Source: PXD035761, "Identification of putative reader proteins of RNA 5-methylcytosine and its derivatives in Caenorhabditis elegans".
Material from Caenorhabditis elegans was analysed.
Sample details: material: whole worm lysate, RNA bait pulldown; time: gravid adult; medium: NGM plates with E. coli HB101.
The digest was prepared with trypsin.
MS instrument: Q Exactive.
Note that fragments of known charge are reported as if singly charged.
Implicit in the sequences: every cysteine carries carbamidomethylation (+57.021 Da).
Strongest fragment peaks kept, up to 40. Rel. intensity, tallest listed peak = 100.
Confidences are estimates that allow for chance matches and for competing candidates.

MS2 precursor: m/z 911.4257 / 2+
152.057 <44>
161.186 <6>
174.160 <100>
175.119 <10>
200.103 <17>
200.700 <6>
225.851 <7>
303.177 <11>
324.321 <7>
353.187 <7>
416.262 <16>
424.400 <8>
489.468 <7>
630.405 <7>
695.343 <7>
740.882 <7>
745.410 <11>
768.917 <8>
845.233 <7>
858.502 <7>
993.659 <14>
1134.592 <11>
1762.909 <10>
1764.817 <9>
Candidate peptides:
1. AQQDNMEM(ox)LDTILQR (probable, 85%)
2. AQQDNM(ox)EMLDTILQR (outside chance, 15%)
Formula: C73H124N22O28S2 | Intensity explained: 21% | Backbone bonds with an ion: 6 of 14 | Organism: Caenorhabditis elegans | Observed mass: 1820.837 Da
What each peak is for the first candidate:
* 175.119 = y1
* 200.103 = b2
* 303.177 = y2
* 416.262 = y3
* 858.502 = y7
* 1134.592 = y9